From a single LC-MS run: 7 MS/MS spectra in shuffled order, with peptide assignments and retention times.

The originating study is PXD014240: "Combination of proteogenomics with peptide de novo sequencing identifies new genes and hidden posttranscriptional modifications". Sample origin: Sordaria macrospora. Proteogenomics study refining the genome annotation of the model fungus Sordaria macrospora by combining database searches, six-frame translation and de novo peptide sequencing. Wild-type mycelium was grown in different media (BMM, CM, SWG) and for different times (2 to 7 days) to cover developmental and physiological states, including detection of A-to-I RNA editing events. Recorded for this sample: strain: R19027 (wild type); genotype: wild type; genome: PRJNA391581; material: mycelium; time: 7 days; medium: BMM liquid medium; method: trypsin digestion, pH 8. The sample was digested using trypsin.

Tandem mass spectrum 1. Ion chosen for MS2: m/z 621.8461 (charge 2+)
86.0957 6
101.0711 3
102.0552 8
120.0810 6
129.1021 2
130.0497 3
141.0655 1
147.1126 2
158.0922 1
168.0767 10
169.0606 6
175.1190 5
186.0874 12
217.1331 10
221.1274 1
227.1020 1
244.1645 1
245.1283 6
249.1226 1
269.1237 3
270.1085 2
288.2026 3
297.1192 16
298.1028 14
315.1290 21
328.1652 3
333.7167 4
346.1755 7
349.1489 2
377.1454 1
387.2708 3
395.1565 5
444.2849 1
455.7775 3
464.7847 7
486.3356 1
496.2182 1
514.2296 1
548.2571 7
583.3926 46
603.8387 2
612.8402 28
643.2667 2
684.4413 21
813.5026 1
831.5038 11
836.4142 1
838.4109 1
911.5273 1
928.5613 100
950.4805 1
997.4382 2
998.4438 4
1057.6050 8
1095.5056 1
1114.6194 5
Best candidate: QGEPFTPVVLR (confidence 99%)
Annotation: 86.0957 (L/I immonium); 101.0711 (a(1)); 102.0552 (E immonium); 120.0810 (F immonium); 158.0922 (a(2)); 168.0767 (b(2)-H2O); 169.0606 (b(2)-NH3); 175.1190 (y(1)); 186.0874 (b(2)); 217.1331 (internal-PF-CO); 221.1274 (internal-FT-CO); 227.1020 (internal-EP); 245.1283 (internal-PF); 249.1226 (internal-FT); 288.2026 (y(2)); 297.1192 (b(3)-H2O); 298.1028 (b(3)-NH3); 315.1290 (b(3)); 328.1652 (internal-PFT-H2O); 333.7167 (y(6)-H2O++); 346.1755 (internal-PFT); 387.2708 (y(3)); 395.1565 (b(4)-NH3); 455.7775 (y(8)-H2O++); 464.7847 (y(8)++); 486.3356 (y(4)); 583.3926 (y(5)); 612.8402 (precursor-H2O++); 643.2667 (b(6)-NH3); 684.4413 (y(6)); 813.5026 (y(7)-H2O); 831.5038 (y(7)); 838.4109 (b(8)-H2O); 911.5273 (y(8)-NH3); 928.5613 (y(8)); 1057.6050 (y(9)); 1114.6194 (y(10))
Recorded at 54.5 min

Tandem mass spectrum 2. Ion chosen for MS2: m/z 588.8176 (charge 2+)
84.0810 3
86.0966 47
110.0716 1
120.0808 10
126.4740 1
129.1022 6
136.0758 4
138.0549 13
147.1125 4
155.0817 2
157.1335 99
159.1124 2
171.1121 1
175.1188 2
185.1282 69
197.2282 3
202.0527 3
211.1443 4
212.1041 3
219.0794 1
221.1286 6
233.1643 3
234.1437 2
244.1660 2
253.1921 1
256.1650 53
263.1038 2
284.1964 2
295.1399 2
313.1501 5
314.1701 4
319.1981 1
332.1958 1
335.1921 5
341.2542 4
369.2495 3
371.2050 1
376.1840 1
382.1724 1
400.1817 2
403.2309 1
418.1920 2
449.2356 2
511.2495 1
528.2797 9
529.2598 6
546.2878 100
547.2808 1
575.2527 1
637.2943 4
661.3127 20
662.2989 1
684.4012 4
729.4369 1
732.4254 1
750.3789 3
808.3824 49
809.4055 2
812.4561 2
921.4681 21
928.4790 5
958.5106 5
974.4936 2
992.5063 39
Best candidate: AIALFDPNTSK (confidence 99%)
Annotation: 84.0810 (K-NH3 immonium); 86.0966 (L/I immonium); 120.0808 (F immonium); 129.1022 (y(1)-H2O); 147.1125 (y(1)); 157.1335 (a(2)); 185.1282 (b(2)); 212.1041 (internal-PN); 234.1437 (y(2)); 256.1650 (b(3)); 263.1038 (internal-FD); 295.1399 (internal-PNT-H2O); 313.1501 (internal-PNT); 332.1958 (internal-ALF); 335.1921 (y(3)); 341.2542 (a(4)); 369.2495 (b(4)); 376.1840 (internal-LFD); 400.1817 (internal-PNTS); 449.2356 (y(4)); 528.2797 (y(5)-H2O); 529.2598 (y(5)-NH3); 546.2878 (y(5)); 661.3127 (y(6)); 808.3824 (y(7)); 921.4681 (y(8)); 974.4936 (y(9)-H2O); 992.5063 (y(9))
Recorded at 48.5 min

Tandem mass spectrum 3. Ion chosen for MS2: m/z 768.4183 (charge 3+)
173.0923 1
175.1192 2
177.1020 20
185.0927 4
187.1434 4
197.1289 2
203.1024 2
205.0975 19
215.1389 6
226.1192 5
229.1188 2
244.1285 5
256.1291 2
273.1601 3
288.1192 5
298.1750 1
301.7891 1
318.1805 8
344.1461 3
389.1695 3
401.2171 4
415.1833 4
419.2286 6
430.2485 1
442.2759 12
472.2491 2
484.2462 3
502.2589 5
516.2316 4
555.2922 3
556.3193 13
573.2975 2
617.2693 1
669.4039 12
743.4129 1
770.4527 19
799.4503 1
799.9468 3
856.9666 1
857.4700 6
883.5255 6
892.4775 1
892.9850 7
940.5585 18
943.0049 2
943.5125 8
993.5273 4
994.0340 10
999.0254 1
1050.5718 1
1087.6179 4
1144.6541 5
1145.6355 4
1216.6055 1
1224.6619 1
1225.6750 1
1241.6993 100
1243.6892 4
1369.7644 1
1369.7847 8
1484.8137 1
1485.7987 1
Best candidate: GFLTTADLDKPGFGLTLNPVAR (confidence 99%)
Annotation: 173.0923 (internal-TA); 175.1192 (y(1)); 177.1020 (a(2)); 185.0927 (internal-TT-H2O); 187.1434 (internal-LT-CO); 197.1289 (internal-PV); 203.1024 (internal-TT); 205.0975 (b(2)); 215.1389 (internal-LT); 229.1188 (internal-DL); 244.1285 (internal-DK); 288.1192 (internal-TAD); 318.1805 (b(3)); 344.1461 (internal-DLD); 401.2171 (b(4)-H2O); 415.1833 (internal-ADLD); 419.2286 (b(4)); 442.2759 (y(4)); 502.2589 (b(5)-H2O); 556.3193 (y(5)); 573.2975 (b(6)-H2O); 669.4039 (y(6)); 770.4527 (y(7)); 799.4503 (y(15)++); 856.9666 (y(16)++); 883.5255 (y(8)); 892.4775 (y(17)++); 940.5585 (y(9)); 943.0049 (y(18)++); 993.5273 (y(19)++); 1087.6179 (y(10)); 1144.6541 (y(11)); 1216.6055 (b(12)); 1224.6619 (y(12)-NH3); 1225.6750 (y(12)-NH3 isotope); 1241.6993 (y(12)); 1369.7847 (y(13)); 1484.8137 (y(14))
Recorded at 79.6 min

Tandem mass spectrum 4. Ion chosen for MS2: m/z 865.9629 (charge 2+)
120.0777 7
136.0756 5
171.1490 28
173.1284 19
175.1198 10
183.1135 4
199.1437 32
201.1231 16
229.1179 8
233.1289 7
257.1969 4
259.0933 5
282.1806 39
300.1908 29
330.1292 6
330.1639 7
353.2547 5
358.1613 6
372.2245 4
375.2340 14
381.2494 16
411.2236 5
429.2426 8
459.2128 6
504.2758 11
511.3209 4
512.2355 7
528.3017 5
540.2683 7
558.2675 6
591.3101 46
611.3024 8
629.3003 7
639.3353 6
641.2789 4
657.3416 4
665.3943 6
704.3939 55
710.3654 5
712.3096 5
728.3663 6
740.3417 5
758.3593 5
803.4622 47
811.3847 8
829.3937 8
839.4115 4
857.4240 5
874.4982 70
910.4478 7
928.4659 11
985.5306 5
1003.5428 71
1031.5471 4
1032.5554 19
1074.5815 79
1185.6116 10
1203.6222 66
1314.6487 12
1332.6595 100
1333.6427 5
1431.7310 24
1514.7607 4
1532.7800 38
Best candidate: VVTVEEAEAVISESIR (confidence 99%)
Annotation: 171.1490 (a(2)); 173.1284 (internal-VT-CO); 175.1198 (y(1)); 183.1135 (internal-VT-H2O); 199.1437 (b(2)); 201.1231 (internal-VT); 229.1179 (internal-VE); 259.0933 (internal-EE); 282.1806 (b(3)-H2O); 300.1908 (b(3)); 330.1292 (internal-EEA); 330.1639 (internal-TVE); 358.1613 (internal-VEE); 375.2340 (y(3)); 381.2494 (b(4)-H2O); 429.2426 (y(8)-NH3++); 504.2758 (y(4)); 528.3017 (b(5)); 591.3101 (y(5)); 639.3353 (b(6)-H2O); 657.3416 (b(6)); 704.3939 (y(6)); 710.3654 (b(7)-H2O); 803.4622 (y(7)); 839.4115 (b(8)-H2O); 857.4240 (b(8)); 874.4982 (y(8)); 910.4478 (b(9)-H2O); 928.4659 (b(9)); 985.5306 (y(9)-H2O); 1003.5428 (y(9)); 1074.5815 (y(10)); 1185.6116 (y(11)-H2O); 1203.6222 (y(11)); 1314.6487 (y(12)-H2O); 1332.6595 (y(12)); 1431.7310 (y(13)); 1514.7607 (y(14)-H2O); 1532.7800 (y(14))
Recorded at 82.0 min

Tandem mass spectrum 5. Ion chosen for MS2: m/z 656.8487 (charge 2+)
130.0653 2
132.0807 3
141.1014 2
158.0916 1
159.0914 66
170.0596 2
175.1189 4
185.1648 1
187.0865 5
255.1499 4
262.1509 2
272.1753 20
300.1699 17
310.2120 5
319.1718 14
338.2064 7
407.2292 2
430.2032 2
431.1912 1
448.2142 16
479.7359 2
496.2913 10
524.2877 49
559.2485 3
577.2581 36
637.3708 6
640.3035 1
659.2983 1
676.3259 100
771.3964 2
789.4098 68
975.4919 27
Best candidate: [Gln->pyro-Glu]-QLIWIVEEGSR (confidence 99%)
Annotation: 158.0916 (y(1)-NH3); 159.0914 (W immonium); 175.1189 (y(1)); 262.1509 (y(2)); 272.1753 (internal-IW-CO); 300.1699 (internal-IW); 310.2120 (a(3)); 319.1718 (y(3)); 338.2064 (b(3)); 430.2032 (y(4)-H2O); 431.1912 (y(4)-NH3); 448.2142 (y(4)); 479.7359 (y(8)-NH3++); 496.2913 (a(4)); 524.2877 (b(4)); 559.2485 (y(5)-H2O); 577.2581 (y(5)); 637.3708 (b(5)); 659.2983 (y(6)-NH3); 676.3259 (y(6)); 771.3964 (y(7)-H2O); 789.4098 (y(7)); 975.4919 (y(8))
Recorded at 102.1 min

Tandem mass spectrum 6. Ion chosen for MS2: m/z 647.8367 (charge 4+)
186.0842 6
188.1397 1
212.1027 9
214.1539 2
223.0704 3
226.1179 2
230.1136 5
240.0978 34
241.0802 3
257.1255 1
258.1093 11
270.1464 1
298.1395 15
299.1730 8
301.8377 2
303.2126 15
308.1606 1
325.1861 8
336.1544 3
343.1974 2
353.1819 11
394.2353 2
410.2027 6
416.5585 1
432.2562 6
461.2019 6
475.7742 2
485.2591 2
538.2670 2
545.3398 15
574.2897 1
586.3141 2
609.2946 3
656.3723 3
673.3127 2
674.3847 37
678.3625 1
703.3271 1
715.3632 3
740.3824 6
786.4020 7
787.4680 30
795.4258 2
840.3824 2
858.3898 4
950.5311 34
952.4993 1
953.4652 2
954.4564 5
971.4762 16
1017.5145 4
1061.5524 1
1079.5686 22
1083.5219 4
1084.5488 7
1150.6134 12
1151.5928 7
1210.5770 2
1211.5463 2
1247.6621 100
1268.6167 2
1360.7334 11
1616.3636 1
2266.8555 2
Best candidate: EQLGQAEDKTQLPAEYIELEKR (confidence 99%)
Annotation: 230.1136 (a(2)); 240.0978 (b(2)-H2O); 241.0802 (b(2)-NH3); 257.1255 (internal-GQA); 258.1093 (b(2)); 298.1395 (internal-PAE); 299.1730 (internal-QLG); 303.2126 (y(2)); 343.1974 (a(3)); 353.1819 (b(3)-H2O); 394.2353 (y(6)++); 410.2027 (b(4)-H2O); 416.5585 (y(10)+++); 432.2562 (y(3)); 461.2019 (internal-PAEY); 475.7742 (y(7)++); 485.2591 (internal-IELE); 538.2670 (b(5)-H2O); 545.3398 (y(4)); 574.2897 (internal-PAEYI); 609.2946 (b(6)-H2O); 656.3723 (y(5)-H2O); 674.3847 (y(5)); 678.3625 (y(17)+++); 703.3271 (internal-PAEYIE); 787.4680 (y(6)); 795.4258 (y(13)++); 950.5311 (y(7)); 1061.5524 (y(8)-H2O); 1079.5686 (y(8)); 1150.6134 (y(9)); 1210.5770 (b(11)-H2O); 1211.5463 (b(11)-NH3); 1247.6621 (y(10)); 1360.7334 (y(11))
Recorded at 48.5 min

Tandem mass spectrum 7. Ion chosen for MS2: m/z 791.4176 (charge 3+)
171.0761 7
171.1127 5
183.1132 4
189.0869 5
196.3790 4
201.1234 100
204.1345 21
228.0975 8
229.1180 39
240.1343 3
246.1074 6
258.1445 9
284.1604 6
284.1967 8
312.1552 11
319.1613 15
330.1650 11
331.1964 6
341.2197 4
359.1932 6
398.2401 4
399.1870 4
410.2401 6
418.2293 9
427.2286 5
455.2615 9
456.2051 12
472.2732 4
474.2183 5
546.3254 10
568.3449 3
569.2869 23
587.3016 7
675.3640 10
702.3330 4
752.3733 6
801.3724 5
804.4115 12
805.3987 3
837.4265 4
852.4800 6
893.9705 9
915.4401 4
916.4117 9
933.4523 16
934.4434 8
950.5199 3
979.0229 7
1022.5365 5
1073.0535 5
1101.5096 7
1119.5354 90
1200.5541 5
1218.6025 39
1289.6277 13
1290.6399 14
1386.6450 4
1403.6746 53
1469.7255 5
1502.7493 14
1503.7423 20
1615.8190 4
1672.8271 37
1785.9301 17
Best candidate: DLTSGLLGLVNAVWEEEKVDGK (confidence 99%)
Annotation: 171.0761 (internal-TS-H2O); 171.1127 (internal-GL); 189.0869 (internal-TS); 201.1234 (a(2)); 204.1345 (y(2)); 228.0975 (internal-TSG-H2O); 229.1180 (b(2)); 240.1343 (internal-EK-H2O); 246.1074 (internal-TSG); 258.1445 (internal-EK); 284.1967 (internal-GLL); 312.1552 (b(3)-H2O); 319.1613 (y(3)); 330.1650 (b(3)); 341.2197 (internal-GLLG); 359.1932 (internal-LTSG); 398.2401 (internal-LVNA); 399.1870 (b(4)-H2O); 418.2293 (y(4)); 456.2051 (b(5)-H2O); 474.2183 (b(5)); 546.3254 (y(5)); 569.2869 (b(6)-H2O); 587.3016 (b(6)); 675.3640 (y(6)); 702.3330 (y(12)++); 804.4115 (y(7)); 852.4800 (b(9)-H2O); 915.4401 (y(8)-H2O); 916.4117 (y(8)-NH3); 933.4523 (y(8)); 1101.5096 (y(9)-H2O); 1119.5354 (y(9)); 1218.6025 (y(10)); 1289.6277 (y(11)); 1290.6399 (y(11) isotope); 1386.6450 (y(12)-NH3); 1403.6746 (y(12)); 1502.7493 (y(13)); 1503.7423 (y(13) isotope); 1615.8190 (y(14)); 1672.8271 (y(15)); 1785.9301 (y(16))
Recorded at 115.4 min